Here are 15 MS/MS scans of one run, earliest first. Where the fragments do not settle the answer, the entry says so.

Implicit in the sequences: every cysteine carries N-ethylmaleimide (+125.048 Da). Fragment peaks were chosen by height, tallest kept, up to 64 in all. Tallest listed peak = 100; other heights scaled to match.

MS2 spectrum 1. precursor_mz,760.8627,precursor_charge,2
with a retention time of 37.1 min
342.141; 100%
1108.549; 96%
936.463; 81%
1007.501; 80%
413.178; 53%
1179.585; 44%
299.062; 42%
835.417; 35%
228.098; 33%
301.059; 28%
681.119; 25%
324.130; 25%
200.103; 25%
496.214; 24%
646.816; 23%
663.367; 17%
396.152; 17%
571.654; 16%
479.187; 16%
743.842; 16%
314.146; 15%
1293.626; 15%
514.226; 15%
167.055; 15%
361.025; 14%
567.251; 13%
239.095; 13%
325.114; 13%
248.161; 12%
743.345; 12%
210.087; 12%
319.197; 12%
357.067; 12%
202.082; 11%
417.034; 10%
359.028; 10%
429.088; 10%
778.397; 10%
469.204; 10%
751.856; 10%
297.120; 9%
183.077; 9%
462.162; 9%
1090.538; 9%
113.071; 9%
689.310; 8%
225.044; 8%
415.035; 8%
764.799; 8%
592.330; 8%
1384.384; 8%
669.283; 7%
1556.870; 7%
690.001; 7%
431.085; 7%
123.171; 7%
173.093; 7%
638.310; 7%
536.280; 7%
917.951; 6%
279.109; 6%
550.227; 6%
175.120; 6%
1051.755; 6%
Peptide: [Delta:H(2)C(2)]-NSNATATGDATATATK 85%
Peaks accounted for:
113.071 a1+
173.093 internal-AT
200.103 a2+
202.082 internal-SN
210.087 b2-H2O+
228.098 b2+
248.161 y2+
314.146 a3+
319.197 y3+
324.130 b3-H2O+
325.114 b3-NH3+
342.141 b3+
396.152 b4-NH3+
413.178 b4+
496.214 b5-H2O+
514.226 b5+
567.251 b6-H2O+
592.330 y6+
638.310 y14-H2O++
663.367 y7+
669.283 b7-NH3+
751.856 parent-H2O++
778.397 y8+
835.417 y9+
936.463 y10+
1007.501 y11+
1090.538 y12-H2O+
1108.549 y12+
1179.585 y13+
1293.626 y14+

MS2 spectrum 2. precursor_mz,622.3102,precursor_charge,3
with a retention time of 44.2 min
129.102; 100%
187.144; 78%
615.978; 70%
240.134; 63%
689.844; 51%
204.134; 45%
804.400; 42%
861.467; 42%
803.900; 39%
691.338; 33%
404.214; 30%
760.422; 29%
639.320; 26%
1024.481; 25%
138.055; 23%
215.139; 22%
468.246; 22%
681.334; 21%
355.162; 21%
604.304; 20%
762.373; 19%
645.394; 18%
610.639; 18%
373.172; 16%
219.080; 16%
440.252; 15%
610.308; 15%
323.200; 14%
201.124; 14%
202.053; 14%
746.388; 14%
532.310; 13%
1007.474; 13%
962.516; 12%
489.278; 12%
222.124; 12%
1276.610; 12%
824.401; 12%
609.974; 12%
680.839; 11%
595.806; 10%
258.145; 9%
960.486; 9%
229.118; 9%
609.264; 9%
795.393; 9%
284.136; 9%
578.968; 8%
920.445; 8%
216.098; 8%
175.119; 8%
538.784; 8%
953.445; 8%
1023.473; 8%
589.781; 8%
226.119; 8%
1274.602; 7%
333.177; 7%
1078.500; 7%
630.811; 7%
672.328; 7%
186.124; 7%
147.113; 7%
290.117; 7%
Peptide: EKDITSNNTTDLKAEGK via the M+1 peak 90%
Peaks accounted for:
129.102 y1-H2O+
147.113 y1+
186.124 y2-H2O+
187.144 internal-IT-CO
201.124 internal-DI-CO
204.134 y2+
215.139 internal-IT
216.098 internal-NT
229.118 internal-DI
240.134 b2-H2O+
258.145 b2+
323.200 y6++
333.177 y3+
355.162 b3-H2O+
373.172 b3+
404.214 y4+
468.246 b4-H2O+
532.310 y5+
538.784 y10++
578.968 y16+++
595.806 y11++
615.978 parent-H2O+++
630.811 y12-NH3++
639.320 y12++
645.394 y6+
680.839 y13-H2O++
681.334 y13-NH3++
689.844 y13++
746.388 y14++
760.422 y7+
795.393 y15-NH3++
803.900 y15++
804.400 y15++ 13C
861.467 y8+
962.516 y9+

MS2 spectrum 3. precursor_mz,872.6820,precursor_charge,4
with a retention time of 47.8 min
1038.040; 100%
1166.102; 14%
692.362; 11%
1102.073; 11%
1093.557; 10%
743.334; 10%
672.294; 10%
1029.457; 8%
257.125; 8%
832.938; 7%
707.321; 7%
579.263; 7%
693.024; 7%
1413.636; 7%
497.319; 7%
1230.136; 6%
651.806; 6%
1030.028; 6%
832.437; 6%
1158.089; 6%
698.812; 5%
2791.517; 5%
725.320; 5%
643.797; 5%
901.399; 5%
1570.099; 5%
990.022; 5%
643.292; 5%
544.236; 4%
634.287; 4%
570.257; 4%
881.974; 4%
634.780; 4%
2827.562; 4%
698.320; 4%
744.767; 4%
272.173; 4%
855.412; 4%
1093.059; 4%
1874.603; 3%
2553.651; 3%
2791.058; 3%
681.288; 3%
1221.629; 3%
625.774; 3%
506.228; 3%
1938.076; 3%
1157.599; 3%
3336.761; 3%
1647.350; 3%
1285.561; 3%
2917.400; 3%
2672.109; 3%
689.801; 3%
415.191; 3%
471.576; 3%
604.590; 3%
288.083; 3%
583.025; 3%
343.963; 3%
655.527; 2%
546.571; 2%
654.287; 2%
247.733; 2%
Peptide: N[Deamidated]GDKQQAGTQQQQPSQVQQQQAAQQQQPKPR 80%; alternatively NGDKQ[Deamidated]QAGTQQQQPSQVQQQQAAQQQQPKPR 5%
These differ only in where the modification sits.
Peaks accounted for (first sequence):
257.125 internal-QQ
272.173 y2+
288.083 b3+
415.191 internal-GTQQ
497.319 y4+
506.228 b10-H2O++
544.236 b5+
570.257 b11-H2O++
579.263 b11++
634.287 b12-H2O++
634.780 b12-NH3++
643.292 b12++
643.797 b12++ 13C
654.287 b6-H2O+
672.294 b6+
692.362 y18+++
698.320 b13-H2O++
698.812 b13-NH3++
707.321 b13++
725.320 b7-H2O+
743.334 b7+
832.437 y14++
832.938 y14++ 13C
881.974 y15++
901.399 b9+
1029.457 b10+
1038.040 y18++
1093.059 y19-H2O++
1093.557 y19-NH3++
1102.073 y19++
1157.599 y20-NH3++
1166.102 y20++
1221.629 y21-NH3++
1230.136 y21++
1285.561 b12+
1413.636 b13+

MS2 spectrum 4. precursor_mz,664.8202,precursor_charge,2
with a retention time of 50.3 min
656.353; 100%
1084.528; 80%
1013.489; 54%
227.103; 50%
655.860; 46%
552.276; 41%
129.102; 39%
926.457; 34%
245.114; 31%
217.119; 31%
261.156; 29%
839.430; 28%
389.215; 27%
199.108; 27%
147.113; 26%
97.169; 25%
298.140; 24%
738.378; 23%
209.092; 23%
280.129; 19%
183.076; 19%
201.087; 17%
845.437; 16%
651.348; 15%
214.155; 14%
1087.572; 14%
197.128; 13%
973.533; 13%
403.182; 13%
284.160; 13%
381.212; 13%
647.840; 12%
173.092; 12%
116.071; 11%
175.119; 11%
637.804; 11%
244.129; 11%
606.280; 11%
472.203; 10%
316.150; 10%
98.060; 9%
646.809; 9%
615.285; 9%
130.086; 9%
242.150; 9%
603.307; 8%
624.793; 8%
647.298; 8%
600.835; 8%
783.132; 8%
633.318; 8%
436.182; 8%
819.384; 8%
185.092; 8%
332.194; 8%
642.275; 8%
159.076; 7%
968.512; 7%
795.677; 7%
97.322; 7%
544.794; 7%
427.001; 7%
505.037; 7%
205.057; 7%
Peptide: [Acetyl]-TTASSTSVYGANK 85%
Peaks accounted for:
116.071 a1+
129.102 y1-H2O+
130.086 y1-NH3+
147.113 y1+
159.076 internal-AS
173.092 internal-TA
217.119 a2+
227.103 b2-H2O+
244.129 y2-NH3+
245.114 b2+
261.156 y2+
298.140 b3-H2O+
316.150 b3+
332.194 y3+
389.215 y4+
403.182 b4+
472.203 b5-H2O+
552.276 y5+
651.348 y6+
738.378 y7+
839.430 y8+
926.457 y9+
1013.489 y10+
1084.528 y11+

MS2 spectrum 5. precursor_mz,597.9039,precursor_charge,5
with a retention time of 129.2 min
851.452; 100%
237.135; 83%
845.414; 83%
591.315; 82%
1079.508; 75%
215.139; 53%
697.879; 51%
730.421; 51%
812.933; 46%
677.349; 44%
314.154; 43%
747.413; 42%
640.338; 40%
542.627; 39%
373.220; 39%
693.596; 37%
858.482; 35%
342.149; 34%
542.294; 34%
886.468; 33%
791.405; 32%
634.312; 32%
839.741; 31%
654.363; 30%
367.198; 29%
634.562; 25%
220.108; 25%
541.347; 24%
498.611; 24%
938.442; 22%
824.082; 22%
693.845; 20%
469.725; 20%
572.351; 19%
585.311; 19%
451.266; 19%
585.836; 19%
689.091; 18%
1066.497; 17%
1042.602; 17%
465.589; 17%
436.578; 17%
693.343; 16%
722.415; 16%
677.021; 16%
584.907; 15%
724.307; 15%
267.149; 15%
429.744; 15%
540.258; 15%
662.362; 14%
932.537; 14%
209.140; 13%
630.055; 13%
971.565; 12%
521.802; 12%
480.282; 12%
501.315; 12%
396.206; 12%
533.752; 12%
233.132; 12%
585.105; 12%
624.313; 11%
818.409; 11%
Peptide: TIVHPNEM[Oxidation]QFFMVSHQAIQGTAKPTR via the M+1 peak 99%
Peaks accounted for:
209.140 internal-VH-CO
215.139 b2+
237.135 internal-VH
373.220 y3+
396.206 b7++
429.744 y8++
436.578 y12+++
451.266 b4+
465.589 y13+++
469.725 b8++
498.611 y14+++
501.315 y4+
521.802 y10++
533.752 b9++
542.294 y15+++
542.627 y15+++ 13C
572.351 y5+
584.907 parent-CH4SO^5
585.105 parent-CH4SO^5 13C
585.311 parent-CH4SO^5 13C2
585.836 y11++
591.315 y16+++
640.338 y17+++
654.363 y12++
662.362 b6+
697.879 y13++
730.421 y7+
747.413 y14++
791.405 b7+
812.933 y15++
845.414 y22+++
858.482 y8+
886.468 y16++
938.442 b8+
971.565 y9+
1042.602 y10+
1066.497 b9+

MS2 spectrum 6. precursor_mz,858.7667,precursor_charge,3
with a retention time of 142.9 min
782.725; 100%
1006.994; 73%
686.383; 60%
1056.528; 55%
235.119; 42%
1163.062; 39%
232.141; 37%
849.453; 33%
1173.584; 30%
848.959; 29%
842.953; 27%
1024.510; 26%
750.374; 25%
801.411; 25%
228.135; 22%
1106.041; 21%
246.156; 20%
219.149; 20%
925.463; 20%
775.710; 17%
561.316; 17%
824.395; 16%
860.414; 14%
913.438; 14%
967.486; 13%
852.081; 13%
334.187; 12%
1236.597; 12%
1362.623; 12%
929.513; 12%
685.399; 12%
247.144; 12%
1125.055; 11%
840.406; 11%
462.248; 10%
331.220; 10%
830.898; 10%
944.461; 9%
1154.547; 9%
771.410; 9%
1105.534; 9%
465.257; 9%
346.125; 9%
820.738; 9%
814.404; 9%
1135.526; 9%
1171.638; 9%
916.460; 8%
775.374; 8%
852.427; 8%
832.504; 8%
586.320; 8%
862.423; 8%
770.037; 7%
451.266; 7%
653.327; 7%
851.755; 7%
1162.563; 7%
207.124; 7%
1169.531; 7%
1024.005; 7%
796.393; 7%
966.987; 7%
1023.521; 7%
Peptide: INPHVYGIEYSELEKDPTLEAR via the M+1 peak 99%
Peaks accounted for:
228.135 b2+
246.156 y2+
334.187 internal-PHV
462.248 b4+
465.257 y8++
561.316 b5+
586.320 y10++
686.383 y6+
750.374 y19+++
782.725 y20+++
801.411 y7+
820.738 y21+++
840.406 y14++
852.427 parent-H2O+++
916.460 y16-H2O++
925.463 y16++
929.513 y8+
944.461 b16++
1006.994 y17++
1023.521 b9+
1056.528 y18++
1125.055 y19++
1171.638 y10+
1173.584 y20++

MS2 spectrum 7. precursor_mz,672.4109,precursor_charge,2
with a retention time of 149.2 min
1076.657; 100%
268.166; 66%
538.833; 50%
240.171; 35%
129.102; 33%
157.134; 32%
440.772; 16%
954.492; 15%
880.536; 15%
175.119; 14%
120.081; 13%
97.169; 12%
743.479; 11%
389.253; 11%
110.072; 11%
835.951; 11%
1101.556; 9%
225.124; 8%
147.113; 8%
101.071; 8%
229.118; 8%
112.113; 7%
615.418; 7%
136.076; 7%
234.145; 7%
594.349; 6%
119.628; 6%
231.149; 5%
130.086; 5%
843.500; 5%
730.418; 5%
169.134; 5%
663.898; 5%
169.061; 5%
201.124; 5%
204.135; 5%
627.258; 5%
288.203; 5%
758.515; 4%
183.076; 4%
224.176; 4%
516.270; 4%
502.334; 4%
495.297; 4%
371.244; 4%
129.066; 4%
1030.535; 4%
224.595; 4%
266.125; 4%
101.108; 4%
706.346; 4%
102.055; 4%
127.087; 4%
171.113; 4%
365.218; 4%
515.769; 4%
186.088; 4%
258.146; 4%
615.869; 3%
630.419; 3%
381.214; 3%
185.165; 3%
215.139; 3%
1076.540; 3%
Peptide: [Delta:H(2)C(2)]-LQPVHQILTLR 60%
Peaks accounted for:
101.071 immonium Q
110.072 immonium H
112.113 a1+
175.119 y1+
215.139 internal-LT
240.171 a2+
266.125 internal-HQ
268.166 b2+
288.203 y2+
365.218 b3+
371.244 y3-H2O+
389.253 y3+
440.772 y7++
502.334 y4+
538.833 y9++
594.349 y10-NH3++
615.418 y5+
663.898 parent-NH3++
743.479 y6+
880.536 y7+
1076.657 y9+

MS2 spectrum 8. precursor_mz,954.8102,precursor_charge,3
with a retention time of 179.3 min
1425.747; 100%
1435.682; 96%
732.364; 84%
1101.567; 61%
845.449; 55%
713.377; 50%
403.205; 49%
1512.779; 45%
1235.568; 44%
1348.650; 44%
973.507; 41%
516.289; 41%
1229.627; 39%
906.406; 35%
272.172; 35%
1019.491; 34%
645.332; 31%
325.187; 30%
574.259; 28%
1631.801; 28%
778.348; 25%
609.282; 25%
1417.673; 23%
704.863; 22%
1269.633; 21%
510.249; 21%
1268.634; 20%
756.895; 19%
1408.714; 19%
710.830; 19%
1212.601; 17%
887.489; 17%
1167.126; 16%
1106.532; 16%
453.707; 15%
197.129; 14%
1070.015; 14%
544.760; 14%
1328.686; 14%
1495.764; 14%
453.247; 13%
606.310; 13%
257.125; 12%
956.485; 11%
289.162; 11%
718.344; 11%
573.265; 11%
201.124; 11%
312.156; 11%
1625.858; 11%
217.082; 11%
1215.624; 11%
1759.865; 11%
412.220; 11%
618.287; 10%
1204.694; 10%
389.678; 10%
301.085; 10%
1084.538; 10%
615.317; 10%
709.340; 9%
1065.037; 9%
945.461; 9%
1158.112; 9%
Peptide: RSSQDGFQLSELSPVQQQLSEINNR via the M+2 peak 99%
Peaks accounted for:
197.129 internal-PV
201.124 internal-LS
217.082 internal-SE
257.125 internal-QQ
289.162 y2+
325.187 internal-PVQ
389.678 b7++
403.205 y3+
412.220 internal-SPVQ
453.247 internal-PVQQ
453.707 b8++
510.249 b9++
516.289 y4+
544.760 b10-H2O++
574.259 b5+
606.310 y10-H2O++
609.282 b11-H2O++
615.317 y10++
618.287 b11++
645.332 y5+
704.863 y12-NH3++
709.340 b13-H2O++
713.377 y12++
718.344 b13++
732.364 y6+
756.895 y13++
778.348 b7+
845.449 y7+
906.406 b8+
956.485 y8-NH3+
973.507 y8+
1019.491 b9+
1065.037 b19++
1084.538 y9-NH3+
1101.567 y9+
1106.532 b10+
1212.601 y10-NH3+
1229.627 y10+
1235.568 b11+
1328.686 y11+
1348.650 b12+
1408.714 y12-NH3+
1417.673 b13-H2O+
1425.747 y12+
1435.682 b13+
1495.764 y13-NH3+
1512.779 y13+
1625.858 y14+
1631.801 b15+
1759.865 b16+

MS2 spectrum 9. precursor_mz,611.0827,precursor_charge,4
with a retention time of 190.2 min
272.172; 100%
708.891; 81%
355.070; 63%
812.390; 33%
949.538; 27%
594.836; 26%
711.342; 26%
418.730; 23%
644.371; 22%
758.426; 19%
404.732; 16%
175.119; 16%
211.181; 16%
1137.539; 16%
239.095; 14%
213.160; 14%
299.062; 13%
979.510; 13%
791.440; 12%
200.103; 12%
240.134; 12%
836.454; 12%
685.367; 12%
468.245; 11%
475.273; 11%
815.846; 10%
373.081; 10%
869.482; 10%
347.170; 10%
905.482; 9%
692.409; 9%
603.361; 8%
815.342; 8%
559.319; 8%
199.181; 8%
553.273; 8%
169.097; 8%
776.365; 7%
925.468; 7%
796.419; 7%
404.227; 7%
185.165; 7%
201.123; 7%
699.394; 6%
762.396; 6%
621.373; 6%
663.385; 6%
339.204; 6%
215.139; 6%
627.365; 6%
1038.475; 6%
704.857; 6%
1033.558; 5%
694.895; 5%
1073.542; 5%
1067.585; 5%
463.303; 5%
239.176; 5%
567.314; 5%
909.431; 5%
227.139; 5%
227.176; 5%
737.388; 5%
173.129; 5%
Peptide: ARLPNFHIPAAVEVLTTGTYNR via the M+1 peak 99%
Peaks accounted for:
175.119 y1+
240.134 internal-PAA
339.204 internal-PAAV
347.170 y6-H2O++
418.730 b7++
468.245 internal-PAAVE
475.273 b8++
553.273 y4+
559.319 b10++
567.314 internal-PAAVEV
594.836 b11++
644.371 b12++
699.394 b6+
708.891 b13++
711.342 y6+
737.388 y14-H2O++
758.426 b14++
812.390 y7+
836.454 b7+
925.468 y8+
949.538 b8+
1067.585 b20-H2O++

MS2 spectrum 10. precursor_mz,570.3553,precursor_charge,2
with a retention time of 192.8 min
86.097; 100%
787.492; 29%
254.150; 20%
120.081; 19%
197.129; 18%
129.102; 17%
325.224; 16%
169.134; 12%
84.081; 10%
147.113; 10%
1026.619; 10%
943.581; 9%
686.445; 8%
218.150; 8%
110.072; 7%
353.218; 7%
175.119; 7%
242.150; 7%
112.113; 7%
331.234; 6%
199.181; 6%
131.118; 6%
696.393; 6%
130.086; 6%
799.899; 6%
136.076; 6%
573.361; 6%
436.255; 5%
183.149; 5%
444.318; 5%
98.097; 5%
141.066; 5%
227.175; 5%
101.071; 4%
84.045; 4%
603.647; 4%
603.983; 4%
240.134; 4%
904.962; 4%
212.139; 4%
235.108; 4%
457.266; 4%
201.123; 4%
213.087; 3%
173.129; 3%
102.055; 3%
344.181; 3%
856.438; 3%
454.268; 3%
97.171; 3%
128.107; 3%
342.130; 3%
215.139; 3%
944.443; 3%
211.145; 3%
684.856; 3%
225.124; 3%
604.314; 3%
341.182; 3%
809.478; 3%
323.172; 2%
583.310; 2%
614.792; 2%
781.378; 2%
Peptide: [Delta:H(2)C(2)]-IGGVTLEILAK 65%
Peaks accounted for:
84.045 immonium E-H2O
84.081 immonium K-NH3
86.097 immonium L/I
102.055 immonium E
112.113 a1+
129.102 y1-H2O+
130.086 y1-NH3+
147.113 y1+
169.134 a2+
197.129 b2+
199.181 internal-IL-CO
201.123 y2-NH3+
215.139 internal-TL
218.150 y2+
227.175 internal-IL
254.150 b3+
325.224 a4+
331.234 y3+
344.181 internal-TLE
353.218 b4+
436.255 b5-H2O+
444.318 y4+
454.268 b5+
457.266 internal-TLEI
573.361 y5+
686.445 y6+
696.393 b7+
787.492 y7+
809.478 b8+
943.581 y9+

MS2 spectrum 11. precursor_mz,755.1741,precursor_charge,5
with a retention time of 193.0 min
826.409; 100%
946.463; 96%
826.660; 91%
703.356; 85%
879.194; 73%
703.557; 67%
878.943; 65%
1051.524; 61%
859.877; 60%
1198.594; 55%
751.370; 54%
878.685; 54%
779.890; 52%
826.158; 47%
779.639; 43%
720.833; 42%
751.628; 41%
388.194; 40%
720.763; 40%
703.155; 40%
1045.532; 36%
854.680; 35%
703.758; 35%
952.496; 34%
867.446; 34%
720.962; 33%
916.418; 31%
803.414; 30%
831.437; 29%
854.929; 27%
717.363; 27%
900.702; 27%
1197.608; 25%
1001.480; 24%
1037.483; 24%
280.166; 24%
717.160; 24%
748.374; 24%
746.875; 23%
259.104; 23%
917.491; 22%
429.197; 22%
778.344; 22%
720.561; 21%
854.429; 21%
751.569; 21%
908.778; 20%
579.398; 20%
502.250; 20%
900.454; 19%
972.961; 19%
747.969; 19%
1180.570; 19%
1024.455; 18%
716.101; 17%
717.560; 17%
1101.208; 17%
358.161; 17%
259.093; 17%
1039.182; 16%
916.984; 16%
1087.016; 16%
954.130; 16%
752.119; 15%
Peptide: GNSPLWLAAHGGHLSVVELLYDHNADIDSQDNRR via the M+2 peak 85%
Peaks accounted for:
259.104 b3+
388.194 y6++
502.250 y8++
703.155 y31^5
703.356 y31^5 13C
703.557 y31^5 13C2
703.758 y31^5 13C3
720.561 y32^5
720.763 y32^5 13C
720.833 y12++
720.962 y32^5 13C2
751.370 parent-NH3^5
751.569 parent-NH3^5 13C
778.344 y13++
859.877 y14++
916.418 y15++
954.130 y25+++
972.961 y16++
1001.480 y27+++
1037.483 y17++
1039.182 y28+++
1087.016 y18++
1101.208 y29+++

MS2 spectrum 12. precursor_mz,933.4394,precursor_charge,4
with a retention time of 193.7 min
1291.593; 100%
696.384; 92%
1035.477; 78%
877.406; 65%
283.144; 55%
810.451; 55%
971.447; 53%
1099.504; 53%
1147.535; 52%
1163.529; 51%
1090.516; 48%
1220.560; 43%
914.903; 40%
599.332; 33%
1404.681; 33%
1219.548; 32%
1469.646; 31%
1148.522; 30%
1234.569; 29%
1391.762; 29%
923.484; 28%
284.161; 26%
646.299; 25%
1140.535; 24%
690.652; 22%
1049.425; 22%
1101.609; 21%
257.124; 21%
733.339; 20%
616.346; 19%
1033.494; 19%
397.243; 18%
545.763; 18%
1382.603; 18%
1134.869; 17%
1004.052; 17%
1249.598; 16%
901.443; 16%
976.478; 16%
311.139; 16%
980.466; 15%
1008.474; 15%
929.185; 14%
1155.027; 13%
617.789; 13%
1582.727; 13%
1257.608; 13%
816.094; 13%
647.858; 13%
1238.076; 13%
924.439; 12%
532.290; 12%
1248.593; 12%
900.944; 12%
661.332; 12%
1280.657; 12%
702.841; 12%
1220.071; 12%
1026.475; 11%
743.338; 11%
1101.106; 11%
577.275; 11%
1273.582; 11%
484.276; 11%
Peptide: FYDSLVIHDEHELDDLQQQLGSGGGVSEEFHTK via the M+1 peak 99%
Peaks accounted for:
257.124 internal-QQ
283.144 a2+
311.139 b2+
532.290 y4+
545.763 b9++
617.789 y12++
646.299 y13++
661.332 y5+
690.652 b17+++
702.841 y14++
733.339 b18+++
743.338 b12++
877.406 y7+
914.903 b15++
971.447 b16++
976.478 y8+
1026.475 b17-H2O++
1033.494 y9+
1035.477 b17++
1090.516 b9+
1099.504 b18++
1140.535 y31+++
1147.535 y11+
1155.027 b19-NH3++
1163.529 b19++
1220.071 b20++
1234.569 y12+
1248.593 b21++
1273.582 y13-H2O+
1291.593 y13+
1404.681 y14+

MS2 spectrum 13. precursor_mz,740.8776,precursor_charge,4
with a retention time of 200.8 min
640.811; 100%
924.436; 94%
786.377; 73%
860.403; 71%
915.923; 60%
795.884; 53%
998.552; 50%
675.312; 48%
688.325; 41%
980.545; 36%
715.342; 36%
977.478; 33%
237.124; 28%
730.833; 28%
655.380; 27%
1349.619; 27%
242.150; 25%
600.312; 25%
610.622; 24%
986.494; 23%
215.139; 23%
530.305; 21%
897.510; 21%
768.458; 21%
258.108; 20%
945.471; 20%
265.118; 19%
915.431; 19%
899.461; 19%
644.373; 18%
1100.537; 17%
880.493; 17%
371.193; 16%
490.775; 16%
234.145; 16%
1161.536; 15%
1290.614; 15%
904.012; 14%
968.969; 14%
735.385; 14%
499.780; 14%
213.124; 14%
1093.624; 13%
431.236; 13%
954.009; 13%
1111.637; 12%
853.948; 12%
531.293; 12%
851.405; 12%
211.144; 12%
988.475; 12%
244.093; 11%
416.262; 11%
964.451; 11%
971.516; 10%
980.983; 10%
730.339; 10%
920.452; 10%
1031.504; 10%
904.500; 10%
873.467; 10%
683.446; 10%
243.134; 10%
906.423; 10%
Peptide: ANIDKIIETIQEIQSTSEEKPNNESK via the M+2 peak 90%
Peaks accounted for:
215.139 internal-TI
234.145 y2+
242.150 internal-IQ
243.134 internal-IE
244.093 internal-NE
258.108 internal-QE
371.193 internal-IQE
490.775 b9-H2O++
499.780 b9++
655.380 b6+
675.312 y12++
688.325 y6+
730.339 y13-H2O++
730.833 y13-NH3++
768.458 b7+
795.884 y14++
851.405 y15-H2O++
860.403 y15++
897.510 b8+
915.431 y16-H2O++
915.923 y16-NH3++
924.436 y16++
945.471 y8+
980.545 b9-H2O+
980.983 y17++
998.552 b9+
1031.504 y18++
1093.624 b10-H2O+
1111.637 b10+
1161.536 y10+
1349.619 y12+

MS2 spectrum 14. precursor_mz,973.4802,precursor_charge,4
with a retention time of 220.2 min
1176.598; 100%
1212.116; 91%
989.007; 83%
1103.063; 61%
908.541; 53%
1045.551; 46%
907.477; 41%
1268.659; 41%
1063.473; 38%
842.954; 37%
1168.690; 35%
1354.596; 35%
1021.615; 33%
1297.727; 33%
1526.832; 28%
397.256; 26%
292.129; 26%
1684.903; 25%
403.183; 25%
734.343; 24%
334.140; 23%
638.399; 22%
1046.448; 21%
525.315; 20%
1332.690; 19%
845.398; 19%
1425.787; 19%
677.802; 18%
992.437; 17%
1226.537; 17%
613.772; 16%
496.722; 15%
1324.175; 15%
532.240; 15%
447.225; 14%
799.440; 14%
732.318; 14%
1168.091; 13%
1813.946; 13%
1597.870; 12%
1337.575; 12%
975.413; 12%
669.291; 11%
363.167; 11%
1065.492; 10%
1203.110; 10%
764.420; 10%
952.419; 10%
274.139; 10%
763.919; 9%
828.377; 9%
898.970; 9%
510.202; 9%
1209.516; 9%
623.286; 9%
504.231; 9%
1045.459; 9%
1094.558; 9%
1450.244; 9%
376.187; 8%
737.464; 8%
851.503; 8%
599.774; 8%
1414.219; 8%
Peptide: SSVETNNLM[Oxidation]AYQIAFDLYESATQEFLGNVLQHLK via the M+1 peak 99%
Peaks accounted for:
274.139 b3+
292.129 internal-YQ
334.140 internal-AFD
363.167 internal-AYQ
376.187 internal-FDL
397.256 y3+
403.183 b4+
447.225 internal-IAFD
504.231 b5+
510.202 internal-M[Oxidation]AYQ
525.315 y4+
638.399 y5+
732.318 b7+
737.464 y6+
763.919 y13++
764.420 y13++ 13C
799.440 y14++
828.377 b8-NH3+
842.954 y15++
845.398 b8+
851.503 y7+
898.970 y16-NH3++
907.477 y16++
975.413 b9-NH3+
989.007 y17++
992.437 b9+
1021.615 y9+
1045.459 b10-H2O+
1045.551 y18++
1046.448 b10-NH3+
1063.473 b10+
1094.558 y19-NH3++
1103.063 y19++
1168.091 y20-NH3++
1168.690 y10+
1176.598 y20++
1203.110 y21-H2O++
1209.516 b11-NH3+
1212.116 y21++
1226.537 b11+
1268.659 y22++
1297.727 y11+
1324.175 y23-NH3++
1332.690 y23++
1337.575 b12-NH3+
1354.596 b12+
1414.219 y24++
1425.787 y12+
1526.832 y13+
1597.870 y14+
1684.903 y15+
1813.946 y16+

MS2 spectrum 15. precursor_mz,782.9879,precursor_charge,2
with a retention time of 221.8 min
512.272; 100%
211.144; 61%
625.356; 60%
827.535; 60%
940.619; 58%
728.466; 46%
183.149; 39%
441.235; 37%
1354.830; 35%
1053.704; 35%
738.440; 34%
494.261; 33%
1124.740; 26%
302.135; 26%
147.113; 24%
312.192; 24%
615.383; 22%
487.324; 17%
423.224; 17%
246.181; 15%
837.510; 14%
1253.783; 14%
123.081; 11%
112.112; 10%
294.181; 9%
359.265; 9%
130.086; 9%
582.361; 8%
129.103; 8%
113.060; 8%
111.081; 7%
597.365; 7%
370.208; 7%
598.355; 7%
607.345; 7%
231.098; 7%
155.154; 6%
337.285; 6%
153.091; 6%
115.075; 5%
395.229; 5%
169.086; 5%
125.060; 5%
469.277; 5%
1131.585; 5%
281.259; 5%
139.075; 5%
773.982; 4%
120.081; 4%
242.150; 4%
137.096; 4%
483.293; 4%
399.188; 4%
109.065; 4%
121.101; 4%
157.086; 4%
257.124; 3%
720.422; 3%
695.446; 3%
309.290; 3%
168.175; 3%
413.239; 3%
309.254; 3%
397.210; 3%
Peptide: [Delta:H(2)C(2)]-IATEALLVLQQLVK 85%
Peaks accounted for:
112.112 a1+
129.103 y1-H2O+
130.086 y1-NH3+
147.113 y1+
183.149 a2+
211.144 b2+
231.098 internal-TE
242.150 internal-LQ
246.181 y2+
257.124 internal-QQ
294.181 b3-H2O+
302.135 internal-ATE
312.192 b3+
359.265 y3+
370.208 internal-LQQ
413.239 a4+
423.224 b4-H2O+
441.235 b4+
469.277 internal-VLQQ
483.293 internal-LQQL
487.324 y4+
494.261 b5-H2O+
512.272 b5+
597.365 a6+
598.355 y5-NH3+
607.345 b6-H2O+
615.383 y5+
625.356 b6+
720.422 b7-H2O+
728.466 y6+
738.440 b7+
773.982 parent-H2O++
827.535 y7+
837.510 b8+
940.619 y8+
1053.704 y9+
1124.740 y10+
1253.783 y11+
1354.830 y12+

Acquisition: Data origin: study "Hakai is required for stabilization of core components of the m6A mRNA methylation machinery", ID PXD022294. Taxonomy: Drosophila melanogaster. Recorded for this sample: strain: S2R+; material: cells; genotype: control knockdown (lacZ dsRNA). Digest: trypsin. Fragment spectra were generated by HCD and measured on Q Exactive Plus.